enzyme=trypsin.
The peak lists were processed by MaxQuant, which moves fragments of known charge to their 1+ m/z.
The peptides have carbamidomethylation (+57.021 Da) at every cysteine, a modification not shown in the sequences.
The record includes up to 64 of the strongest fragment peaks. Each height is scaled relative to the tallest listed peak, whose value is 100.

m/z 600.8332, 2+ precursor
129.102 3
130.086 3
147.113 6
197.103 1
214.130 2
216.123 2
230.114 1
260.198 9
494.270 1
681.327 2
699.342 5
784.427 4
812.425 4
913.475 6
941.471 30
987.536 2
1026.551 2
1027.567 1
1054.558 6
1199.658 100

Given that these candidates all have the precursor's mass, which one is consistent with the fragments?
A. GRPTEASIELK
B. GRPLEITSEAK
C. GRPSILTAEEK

The answer is GRPTEASIELK, option A.

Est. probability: 0.99
Assigned peaks:
147.113,y1
260.198,y2
987.536,y9
494.270,y9++
214.130,b2
699.342,b7
812.425,b8
941.471,b9
1054.558,b10
129.102,y1-H2O
130.086,y1-NH3
197.103,b2-NH3
681.327,b7-H2O
784.427,a8
913.475,a9